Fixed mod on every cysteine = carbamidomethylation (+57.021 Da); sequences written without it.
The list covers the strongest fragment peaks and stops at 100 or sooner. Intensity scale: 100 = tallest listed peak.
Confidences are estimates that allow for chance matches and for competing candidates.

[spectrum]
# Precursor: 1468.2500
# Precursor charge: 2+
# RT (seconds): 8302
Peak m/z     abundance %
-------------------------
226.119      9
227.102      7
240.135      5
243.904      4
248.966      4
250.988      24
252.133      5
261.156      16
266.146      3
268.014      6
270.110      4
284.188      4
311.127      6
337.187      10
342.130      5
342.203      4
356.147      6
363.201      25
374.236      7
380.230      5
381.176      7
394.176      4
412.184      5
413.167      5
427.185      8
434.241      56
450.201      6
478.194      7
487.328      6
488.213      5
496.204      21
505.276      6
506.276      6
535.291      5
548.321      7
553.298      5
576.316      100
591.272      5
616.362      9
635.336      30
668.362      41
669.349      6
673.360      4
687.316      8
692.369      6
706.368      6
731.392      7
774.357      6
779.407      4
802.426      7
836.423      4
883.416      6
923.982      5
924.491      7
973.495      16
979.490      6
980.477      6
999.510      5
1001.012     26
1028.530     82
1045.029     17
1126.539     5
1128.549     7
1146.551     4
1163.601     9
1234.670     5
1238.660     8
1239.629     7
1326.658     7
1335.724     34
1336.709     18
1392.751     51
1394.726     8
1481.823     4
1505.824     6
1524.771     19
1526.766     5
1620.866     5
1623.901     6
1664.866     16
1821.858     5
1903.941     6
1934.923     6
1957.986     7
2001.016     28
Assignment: LLADPAPAADPGPEDIGPPIPEADELLNK
Assignment confidence: 99%
Molecular formula: C131H207N31O45
Calculated monoisotopic mass: 2934.4862 Da
Share of listed intensity explained: 36%
Bond coverage: 15 of 28
Protein match: AP-2 complex subunit alpha-1 (AP2A1, O95782)
Location: 718-746
Organism: Homo sapiens
Residues whose order the peaks leave open: L1-D10, P13-E14, P19-I20, P21-E22, N28-K29
Annotated peaks:
y2: 261.156
y3: 374.236
y4: 487.328
y5: 616.362
y6: 731.392
y7: 802.426
y9: 1028.530
y11: 1238.660
y12: 1335.724
y13: 1392.751
y14: 1505.824
y15: 1620.866
y17++: 923.982
y18: 1903.941
y19: 2001.016
y19++: 1001.012
internal-APA: 240.135
internal-PGP: 252.133
internal-DPG: 270.110
internal-PAPA: 337.187
internal-PED: 342.130
internal-DPAP: 381.176
internal-PEAD: 413.167
internal-PGPED: 496.204
y17++ M+1: 924.491

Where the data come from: Organism(s): Homo sapiens. The sample: material: cord blood-derived erythroid cells; fraction: SCX fraction 3; method: Q Exactive, label-free. MS/MS fragmentation: HCD.